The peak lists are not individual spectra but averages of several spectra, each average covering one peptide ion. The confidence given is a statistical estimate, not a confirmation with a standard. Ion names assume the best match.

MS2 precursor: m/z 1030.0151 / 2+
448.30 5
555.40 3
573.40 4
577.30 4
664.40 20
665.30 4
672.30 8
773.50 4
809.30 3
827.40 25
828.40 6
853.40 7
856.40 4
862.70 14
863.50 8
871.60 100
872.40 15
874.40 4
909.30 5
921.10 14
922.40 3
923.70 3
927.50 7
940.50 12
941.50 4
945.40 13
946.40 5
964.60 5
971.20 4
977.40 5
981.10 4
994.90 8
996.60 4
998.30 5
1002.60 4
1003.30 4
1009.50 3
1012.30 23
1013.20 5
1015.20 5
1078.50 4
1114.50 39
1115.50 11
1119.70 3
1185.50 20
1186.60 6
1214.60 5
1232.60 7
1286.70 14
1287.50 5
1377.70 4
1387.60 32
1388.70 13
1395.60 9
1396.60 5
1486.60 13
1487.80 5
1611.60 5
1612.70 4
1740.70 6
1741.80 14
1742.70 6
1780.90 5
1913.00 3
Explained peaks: y4 = 448.30, y5 +E = 577.30, y6 +S = 664.40, y7 +Y = 827.40, y8 +L = 940.50, y10 +SS = 1114.50, y11 +A = 1185.50, y12 +T = 1286.70, y13 +T = 1387.60, y14 +V = 1486.60, y17 +PSA = 1741.80, y17²⁺ = 871.60, y18²⁺ +V = 921.10, b6 = 573.40, b7 +V = 672.30, b8 +T = 773.50, b9 +T = 874.40, b10 +A = 945.40, b12 +SS = 1119.70, b13 +L = 1232.60, b14 +Y = 1395.60, b16 +SE = 1611.60, b17 +E = 1740.70, b19 +TA = 1913.00, y7-H2O = 809.30, y8-H2O = 922.40, y9-H2O = 1009.50, y17-H2O²⁺ = 862.70, b6-H2O = 555.40, b9-H2O = 856.40, b10-H2O = 927.50, b13-H2O = 1214.60, b14-H2O = 1377.70, y6 13C = 665.30, y7 13C = 828.40, y8 13C = 941.50, b10 13C = 946.40, y10 13C = 1115.50, y11 13C = 1186.60, y12 13C = 1287.50, y13 13C = 1388.70, b14 13C = 1396.60, b16 13C = 1612.70, y17 13C = 1742.70
Suggested sequence: AFVPSAVTTASSLYSEETAK
How sure: confident
Molecular formula: C91H143N21O33 | Bond coverage: 14 of 19 | Protein: Vacuolar protein-sorting protein bro1 (bro1, O13783) | Position in protein: 379-398 | Residues the ladder does not order: A1-F2, P4-A6, T18-A19

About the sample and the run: organism=Schizosaccharomyces pombe. Frag. method: CID. Low-resolution MS/MS; allow 0.5 m/z on fragment masses.